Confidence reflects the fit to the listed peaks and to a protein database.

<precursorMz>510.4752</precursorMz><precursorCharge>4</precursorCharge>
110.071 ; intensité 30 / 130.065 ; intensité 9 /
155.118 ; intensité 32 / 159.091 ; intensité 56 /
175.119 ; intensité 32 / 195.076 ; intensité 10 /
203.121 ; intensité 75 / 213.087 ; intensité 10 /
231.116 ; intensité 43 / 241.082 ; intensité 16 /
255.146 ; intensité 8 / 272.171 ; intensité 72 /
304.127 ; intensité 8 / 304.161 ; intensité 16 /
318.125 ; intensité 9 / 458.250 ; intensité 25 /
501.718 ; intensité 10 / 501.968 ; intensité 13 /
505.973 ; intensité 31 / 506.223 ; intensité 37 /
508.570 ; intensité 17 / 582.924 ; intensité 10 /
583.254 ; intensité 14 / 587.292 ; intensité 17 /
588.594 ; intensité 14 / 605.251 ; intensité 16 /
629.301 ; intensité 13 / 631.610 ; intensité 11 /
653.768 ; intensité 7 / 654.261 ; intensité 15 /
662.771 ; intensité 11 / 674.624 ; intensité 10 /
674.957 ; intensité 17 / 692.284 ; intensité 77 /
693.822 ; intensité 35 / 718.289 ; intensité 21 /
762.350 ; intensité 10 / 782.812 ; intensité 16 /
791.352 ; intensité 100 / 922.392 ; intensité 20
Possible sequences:
1. QEEEHEQREEQEWPR (99%)
Mods: none; Formula: C84H123N27O33; Share of listed intensity explained: 48%; Precursor neutral mass: 2037.872 Da; Stretches of unproven order: Q1-E4, Q7-E10
Fragment assignments:
110.071 ; intensité 30 "imm. H" / 130.065 ; intensité 9 "n/a" /
155.118 ; intensité 32 "n/a" / 159.091 ; intensité 56 "imm. W" /
175.119 ; intensité 32 "y(1)" / 195.076 ; intensité 10 "n/a" /
203.121 ; intensité 75 "n/a" / 213.087 ; intensité 10 "n/a" /
231.116 ; intensité 43 "n/a" / 241.082 ; intensité 16 "b(2)-NH3" /
255.146 ; intensité 8 "y(2)-NH3" / 272.171 ; intensité 72 "y(2)" /
304.127 ; intensité 8 "n/a" / 304.161 ; intensité 16 "n/a" /
318.125 ; intensité 9 "b(5)-H2O^2" / 458.250 ; intensité 25 "y(3)" /
501.718 ; intensité 10 "n/a" / 501.968 ; intensité 13 "n/a" /
505.973 ; intensité 31 "parent-H2O^4" / 506.223 ; intensité 37 "parent-NH3^4" /
508.570 ; intensité 17 "y(11)^3" / 582.924 ; intensité 10 "n/a" /
583.254 ; intensité 14 "n/a" / 587.292 ; intensité 17 "y(4)" /
588.594 ; intensité 14 "n/a" / 605.251 ; intensité 16 "n/a" /
629.301 ; intensité 13 "y(9)^2" / 631.610 ; intensité 11 "n/a" /
653.768 ; intensité 7 "b(10)-H2O^2" / 654.261 ; intensité 15 "b(10)-NH3^2" /
662.771 ; intensité 11 "b(10)^2" / 674.624 ; intensité 10 "n/a" /
674.957 ; intensité 17 "n/a" / 692.284 ; intensité 77 "n/a" /
693.822 ; intensité 35 "y(10)^2" / 718.289 ; intensité 21 "b(11)-NH3^2" /
762.350 ; intensité 10 "y(11)^2" / 782.812 ; intensité 16 "b(12)-NH3^2" /
791.352 ; intensité 100 "n/a" / 922.392 ; intensité 20 "n/a"
Apparently also in the isolation window: VMVSGEDER, charge 2, m/z 511.23; its peaks: 231.12 [b(2)], 304.16 [y(2)], 605.25 [y(5)], 692.28 [y(6)], 791.35 [y(7)], 922.39 [y(8)]

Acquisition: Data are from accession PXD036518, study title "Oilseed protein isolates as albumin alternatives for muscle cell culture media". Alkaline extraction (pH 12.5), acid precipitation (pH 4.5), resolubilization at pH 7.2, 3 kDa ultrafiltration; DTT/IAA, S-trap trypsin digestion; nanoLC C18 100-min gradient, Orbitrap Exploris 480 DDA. Conditions of this sample: organism: Glycine max; material: soybean protein isolate; extract: alkaline extraction, acid precipitation, soluble at pH 7.2, ultrafiltration 3 kDa. For digestion, trypsin was used. MS instrument: Orbitrap Exploris 480 | fragmentation: HCD.